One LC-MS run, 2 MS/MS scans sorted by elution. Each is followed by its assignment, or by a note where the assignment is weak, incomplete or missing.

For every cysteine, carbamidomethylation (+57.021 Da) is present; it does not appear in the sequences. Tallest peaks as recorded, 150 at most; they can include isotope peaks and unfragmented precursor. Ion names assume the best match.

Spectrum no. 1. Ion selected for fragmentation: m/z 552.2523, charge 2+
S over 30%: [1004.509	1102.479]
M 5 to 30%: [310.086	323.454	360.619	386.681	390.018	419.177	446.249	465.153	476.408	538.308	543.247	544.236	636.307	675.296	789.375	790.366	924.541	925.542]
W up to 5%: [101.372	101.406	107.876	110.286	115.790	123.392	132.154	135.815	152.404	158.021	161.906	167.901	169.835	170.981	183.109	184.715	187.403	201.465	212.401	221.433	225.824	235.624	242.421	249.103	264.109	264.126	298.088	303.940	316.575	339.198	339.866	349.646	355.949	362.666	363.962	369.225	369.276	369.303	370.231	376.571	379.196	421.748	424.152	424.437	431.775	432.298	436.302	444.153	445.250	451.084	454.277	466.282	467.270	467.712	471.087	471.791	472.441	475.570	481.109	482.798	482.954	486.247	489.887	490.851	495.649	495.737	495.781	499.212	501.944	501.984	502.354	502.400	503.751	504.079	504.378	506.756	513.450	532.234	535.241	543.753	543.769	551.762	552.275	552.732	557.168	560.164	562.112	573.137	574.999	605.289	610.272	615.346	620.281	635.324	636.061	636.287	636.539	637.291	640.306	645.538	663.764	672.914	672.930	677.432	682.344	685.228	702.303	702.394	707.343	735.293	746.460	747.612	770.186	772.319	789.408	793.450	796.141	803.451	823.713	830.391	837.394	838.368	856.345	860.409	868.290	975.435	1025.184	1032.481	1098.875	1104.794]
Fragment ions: 386.681 (y7-NH3²⁺) | 499.212 (b5) | 543.247 (p-H2O²⁺) | 543.753 (p-H2O²⁺ isotope) | 605.289 (y5) | 675.296 (y6-NH3) | 789.375 (y7) | 860.409 (y8) | 975.435 (y9)
Interpretation: QDAPSQSENK (90%)
Formula: C43H70N14O20
Mass error: +0.9 ppm
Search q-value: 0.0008
Species: Homo sapiens
Residues whose order the peaks leave open: P4-S5, Q6-K10

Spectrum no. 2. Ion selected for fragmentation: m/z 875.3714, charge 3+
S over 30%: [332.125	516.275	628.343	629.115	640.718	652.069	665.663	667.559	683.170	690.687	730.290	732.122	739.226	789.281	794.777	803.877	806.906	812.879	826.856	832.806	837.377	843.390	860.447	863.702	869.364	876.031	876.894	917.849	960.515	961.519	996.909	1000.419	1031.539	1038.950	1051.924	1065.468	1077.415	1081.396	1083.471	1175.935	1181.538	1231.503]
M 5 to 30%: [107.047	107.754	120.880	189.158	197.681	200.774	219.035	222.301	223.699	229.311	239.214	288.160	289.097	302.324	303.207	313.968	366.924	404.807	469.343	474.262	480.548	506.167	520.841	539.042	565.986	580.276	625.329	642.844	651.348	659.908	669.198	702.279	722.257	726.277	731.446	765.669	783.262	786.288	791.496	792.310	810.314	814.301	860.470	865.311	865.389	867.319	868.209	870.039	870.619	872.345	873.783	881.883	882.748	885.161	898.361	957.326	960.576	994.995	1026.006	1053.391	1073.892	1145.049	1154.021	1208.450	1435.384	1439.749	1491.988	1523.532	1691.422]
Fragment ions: 332.125 (b3) | 516.275 (y9²⁺) | 722.257 (b7) | 869.364 (p-H2O³⁺) | 960.515 (y8) | 961.519 (y8 isotope) | 1031.539 (y9) | 1038.950 (y20²⁺)
Interpretation: MAEESSSSSSSSS[Phospho]PTAATSQQQQLK (20%); or MAEESSSSSSSS[Phospho]SPTAATSQQQQLK (10%); or MAEESSSS[Phospho]SSSSSPTAATSQQQQLK (5%); or none of these (65%)

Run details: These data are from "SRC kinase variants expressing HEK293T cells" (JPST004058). Origin (species): Homo sapiens. Enzyme: trypsin.